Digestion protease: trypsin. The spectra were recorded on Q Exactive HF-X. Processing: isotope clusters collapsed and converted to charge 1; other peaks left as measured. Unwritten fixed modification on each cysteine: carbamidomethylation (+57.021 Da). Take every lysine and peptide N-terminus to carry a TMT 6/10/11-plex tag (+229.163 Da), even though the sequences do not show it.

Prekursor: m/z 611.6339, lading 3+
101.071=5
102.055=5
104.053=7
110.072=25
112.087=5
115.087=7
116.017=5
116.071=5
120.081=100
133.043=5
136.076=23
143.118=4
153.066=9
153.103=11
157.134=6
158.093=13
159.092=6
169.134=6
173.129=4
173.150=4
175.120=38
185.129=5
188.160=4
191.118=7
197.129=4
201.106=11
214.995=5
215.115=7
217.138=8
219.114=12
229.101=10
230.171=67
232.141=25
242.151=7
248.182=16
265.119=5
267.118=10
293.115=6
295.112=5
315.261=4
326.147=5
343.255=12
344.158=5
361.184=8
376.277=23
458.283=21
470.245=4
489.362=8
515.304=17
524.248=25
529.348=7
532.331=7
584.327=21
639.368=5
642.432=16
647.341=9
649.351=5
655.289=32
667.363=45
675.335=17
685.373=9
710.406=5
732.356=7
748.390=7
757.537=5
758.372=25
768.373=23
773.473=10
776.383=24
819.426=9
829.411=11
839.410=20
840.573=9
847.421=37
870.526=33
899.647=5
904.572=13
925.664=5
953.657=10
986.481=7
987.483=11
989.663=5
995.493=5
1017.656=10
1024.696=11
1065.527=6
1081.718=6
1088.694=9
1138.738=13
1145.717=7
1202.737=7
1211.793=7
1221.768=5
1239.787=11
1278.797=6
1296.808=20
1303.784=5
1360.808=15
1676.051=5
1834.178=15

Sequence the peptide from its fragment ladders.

The neutral mass of the precursor (m/z 611.6339, 3+) is 1831.880 Da.

y ladder as read from the C-terminus, with water plus a proton (19.018) as the base:
y1 175.120: +156.102 = R
y2 232.141: +57.021 = G
y3 361.184: +129.043 = E
y4 524.248: +163.064 = Y
y5 655.289: +131.041 = M
y6 768.373: +113.084 = L/I
y7 839.410: +71.037 = A
y8 986.481: +147.071 = F
Last y ion to whole peptide (MH+): 846.41 = a gap that this step does not resolve

Start at 1.007 (a proton) and follow the b series from the N-terminus:
b1 343.255: +342.248 = L/I with the terminal +229.16
b2 458.283: +115.028 = D
b3 515.304: +57.021 = G
b4 675.335: +160.031 = C(+57.02)
b5 776.383: +101.048 = T
b6 847.421: +71.038 = A
b8 1065.527: +218.106 = a gap that may be A + F (this step gives no order)

Assigned peptide LDGCTAFALMYEGR, theoretical mass 1831.880 Da. The masses do not tell L from I, so that choice is not read from the ladders.

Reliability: 99%
Matched peaks:
| m/z | ion |
|---|---|
| 120.081 | F immonium |
| 230.171 | cleaved tag |
| 175.120 | y1 |
| 847.421 | b6 |
| 655.289 | y5 |
| 758.372 | b5-H2O |
| 524.248 | y4 |
| 232.141 | y2 |
| 776.383 | b5 |
| 768.373 | y6 |
| 136.076 | Y immonium |
| 458.283 | b2 |
| 839.410 | y7 |
| 675.335 | b4 |
| 515.304 | b3 |
| 158.093 | y1-NH3 |
| 219.114 | int AF |
| 343.255 | b1 |
| 829.411 | b6-H2O |
| 267.118 | int MY-CO |
| 819.426 | a6 |
| 647.341 | a4 |
| 361.184 | y3 |
| 748.390 | a5 |
| 191.118 | int AF-CO |
| 104.053 | M immonium |
| 215.115 | y2-NH3 |
| 986.481 | y8 |
| 157.134 | int AL-CO |
| 1065.527 | b8 |
| 293.115 | int YE |
| 112.087 | R-NH3 immonium |
| 295.112 | int MY |
| 133.043 | C(cam) immonium |
| 185.129 | int AL |
| 102.055 | E immonium |
| 265.119 | int YE-CO |
| 344.158 | y3-NH3 |
| 315.261 | a1 |